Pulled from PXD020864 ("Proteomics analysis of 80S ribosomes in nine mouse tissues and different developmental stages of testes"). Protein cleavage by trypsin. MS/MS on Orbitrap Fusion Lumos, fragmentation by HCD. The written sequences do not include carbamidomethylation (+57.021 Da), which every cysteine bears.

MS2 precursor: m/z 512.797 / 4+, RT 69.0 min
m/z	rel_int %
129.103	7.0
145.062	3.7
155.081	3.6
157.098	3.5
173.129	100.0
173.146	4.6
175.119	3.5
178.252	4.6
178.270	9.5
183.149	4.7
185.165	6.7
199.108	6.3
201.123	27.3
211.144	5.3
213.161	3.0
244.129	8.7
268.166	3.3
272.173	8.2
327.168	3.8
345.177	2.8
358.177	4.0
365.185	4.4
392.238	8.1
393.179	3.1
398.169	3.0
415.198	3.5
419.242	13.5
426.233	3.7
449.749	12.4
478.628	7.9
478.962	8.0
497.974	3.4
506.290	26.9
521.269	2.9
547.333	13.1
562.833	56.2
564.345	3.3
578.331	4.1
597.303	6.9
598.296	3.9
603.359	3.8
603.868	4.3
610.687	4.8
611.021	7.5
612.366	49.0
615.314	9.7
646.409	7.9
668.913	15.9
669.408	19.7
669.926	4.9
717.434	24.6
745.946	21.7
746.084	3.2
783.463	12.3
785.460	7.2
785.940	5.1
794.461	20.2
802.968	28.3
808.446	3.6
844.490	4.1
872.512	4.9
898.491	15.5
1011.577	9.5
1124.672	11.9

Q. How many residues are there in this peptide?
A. Number of residues: 19.

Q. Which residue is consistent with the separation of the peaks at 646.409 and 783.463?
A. The two peaks differ by 137.054; this matches histidine (H), residue mass 137.059.

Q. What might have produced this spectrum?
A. TVSGVNGPLVILDHVKFPR (0.99)

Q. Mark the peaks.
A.
m/z 129.103: int. GV-28
m/z 145.062: int. SG
m/z 155.081: int. GP
m/z 157.098: int. GV
m/z 173.129: a2
m/z 175.119: y1
m/z 183.149: int. PL-28
m/z 185.165: int. LV-28
m/z 201.123: b2
m/z 211.144: int. PL
m/z 213.161: int. LV
m/z 244.129: int. VSG
m/z 268.166: int. GPL
m/z 272.173: y2
m/z 327.168: b4-18
m/z 345.177: b4
m/z 392.238: y6(2+)
m/z 419.242: y3
m/z 426.233: b5-18
m/z 449.749: y7(2+)
m/z 478.628: y12(3+)
m/z 478.962: y12(3+) M+1
m/z 506.290: y8(2+)
m/z 547.333: y4
m/z 562.833: y9(2+)
m/z 597.303: b7-18
m/z 603.359: y10-18(2+)
m/z 612.366: y10(2+)
m/z 615.314: b7
m/z 646.409: y5
m/z 668.913: y11(2+)
m/z 669.408: y11(2+) M+1
m/z 717.434: y12(2+)
m/z 745.946: y13(2+)
m/z 783.463: y6
m/z 794.461: y14-17(2+)
m/z 802.968: y14(2+)
m/z 872.512: y16-17(2+)
m/z 898.491: y7
m/z 1011.577: y8
m/z 1124.672: y9

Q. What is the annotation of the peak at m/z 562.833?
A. The ion y9(2+) accounts for m/z 562.833: the last 9 residues (ILDHVKFPR), charge 2+.